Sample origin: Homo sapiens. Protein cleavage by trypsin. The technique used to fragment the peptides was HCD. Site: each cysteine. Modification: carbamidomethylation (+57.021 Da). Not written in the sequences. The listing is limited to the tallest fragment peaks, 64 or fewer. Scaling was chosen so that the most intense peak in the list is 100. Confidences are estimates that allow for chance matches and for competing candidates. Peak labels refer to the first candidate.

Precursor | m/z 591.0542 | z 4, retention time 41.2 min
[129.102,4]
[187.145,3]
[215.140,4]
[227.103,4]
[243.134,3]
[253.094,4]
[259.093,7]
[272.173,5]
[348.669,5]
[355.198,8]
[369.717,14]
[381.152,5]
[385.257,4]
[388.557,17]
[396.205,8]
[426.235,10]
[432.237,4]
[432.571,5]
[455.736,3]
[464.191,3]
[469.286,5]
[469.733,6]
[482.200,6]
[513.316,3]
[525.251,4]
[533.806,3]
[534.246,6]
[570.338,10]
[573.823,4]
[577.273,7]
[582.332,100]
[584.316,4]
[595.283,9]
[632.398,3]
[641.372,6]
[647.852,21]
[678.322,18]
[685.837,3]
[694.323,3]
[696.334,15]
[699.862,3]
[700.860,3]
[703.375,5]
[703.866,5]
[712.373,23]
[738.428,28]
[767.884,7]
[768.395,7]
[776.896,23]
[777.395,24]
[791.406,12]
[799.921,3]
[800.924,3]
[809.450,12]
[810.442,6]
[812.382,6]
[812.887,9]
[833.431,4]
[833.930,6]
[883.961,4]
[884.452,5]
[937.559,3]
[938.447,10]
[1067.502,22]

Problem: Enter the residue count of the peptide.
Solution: A total of 21 residues.

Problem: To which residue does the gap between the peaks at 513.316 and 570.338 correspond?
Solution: The gap equals 57.022 and corresponds to glycine (G), which has a residue mass of 57.021.

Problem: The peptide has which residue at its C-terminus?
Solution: Arginine [R].

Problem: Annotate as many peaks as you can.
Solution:
* 272.173 = y2 +PR
* 385.257 = y3 +L
* 513.316 = y4 +Q
* 570.338 = y5 +G
* 641.372 = y6 +A
* 738.428 = y7 +P
* 369.717 = y7++
* 937.559 = y9 +KA
* 469.286 = y9++
* 533.806 = y10++ +E
* 582.332 = y11++ +P
* 388.557 = y11+++
* 647.852 = y12++ +M
* 432.237 = y12+++
* 712.373 = y13++ +E
* 776.896 = y14++ +Q(+0.98)
* 833.431 = y15++ +I
* 883.961 = y16++ +T
* 253.094 = b2 +DH
* 381.152 = b3 +Q
* 482.200 = b4 +T
* 595.283 = b5 +I
* 696.334 = b6 +T
* 348.669 = b6++
* 469.733 = b8++ +IQ(+0.98)
* 1067.502 = b9 +E
* 812.382 = b14++
* 573.823 = y11-NH3++
* 703.375 = y13-H2O++
* 703.866 = y13-NH3++
* 767.884 = y14-H2O++
* 464.191 = b4-H2O
* 577.273 = b5-H2O
* 678.322 = b6-H2O
* 791.406 = b7-H2O
* 396.205 = b7-H2O++
* 525.251 = b9-H2O++
* 187.145 = int TI-CO
* 215.140 = int TI
* 227.103 = int PE
* 243.134 = int IQ(+0.98)
* 259.093 = int Q(+0.98)E
* 355.198 = int PEK
* 426.235 = int PEKA
* 432.571 = y12+++ isotope
* 777.395 = y14++ isotope
* 812.887 = b14++ isotope
* 833.930 = y15++ isotope

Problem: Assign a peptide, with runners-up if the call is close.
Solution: DHQTITIQ(+0.98)EMPEKAPAGQLPR [0.99]